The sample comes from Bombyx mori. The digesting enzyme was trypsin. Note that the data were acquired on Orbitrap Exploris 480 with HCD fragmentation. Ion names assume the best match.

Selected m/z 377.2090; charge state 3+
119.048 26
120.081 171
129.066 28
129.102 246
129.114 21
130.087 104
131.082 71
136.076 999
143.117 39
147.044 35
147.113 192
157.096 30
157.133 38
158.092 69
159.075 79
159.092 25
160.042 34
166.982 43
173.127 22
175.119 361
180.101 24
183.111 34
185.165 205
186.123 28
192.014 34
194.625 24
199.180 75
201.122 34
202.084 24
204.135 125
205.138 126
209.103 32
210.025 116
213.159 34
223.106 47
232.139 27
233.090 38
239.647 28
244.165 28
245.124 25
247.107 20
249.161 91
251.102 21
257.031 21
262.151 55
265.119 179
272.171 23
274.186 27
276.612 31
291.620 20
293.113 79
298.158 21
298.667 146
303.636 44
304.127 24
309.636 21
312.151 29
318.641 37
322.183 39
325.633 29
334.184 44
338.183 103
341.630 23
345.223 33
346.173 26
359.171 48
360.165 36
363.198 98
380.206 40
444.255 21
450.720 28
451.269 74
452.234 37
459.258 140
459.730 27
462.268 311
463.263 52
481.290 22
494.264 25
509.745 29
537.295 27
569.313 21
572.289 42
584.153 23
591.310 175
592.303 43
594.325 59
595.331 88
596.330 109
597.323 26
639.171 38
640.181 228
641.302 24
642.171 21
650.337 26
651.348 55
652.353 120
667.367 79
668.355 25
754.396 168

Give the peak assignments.
175.119 → y1+
274.186 → y2+
345.223 → y3+
596.330 → y5+
298.667 → y5++
667.367 → y6+
334.184 → y6++
754.396 → y7+
213.159 → b2+
463.263 → b4+
158.092 → y1-NH3+
650.337 → y6-NH3+
450.720 → y8-NH3++
185.165 → a2+
129.114 → Imm-R
136.076 → Imm-Y

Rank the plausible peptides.
VLYSAHNAVR
Match confidence: 99%

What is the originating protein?
Elongator complex protein 4 (692808, Q2F6A5), residues 268 to 277.

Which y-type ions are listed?
y1, y2, y3, y5, y6 and y7.

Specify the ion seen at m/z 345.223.
The ion observed at m/z 345.223 is y3+. It represents the last 3 residues (AVR), charge 1+.

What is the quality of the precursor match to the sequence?
The error is +1.0 ppm, given a calculated m/z of 377.2086.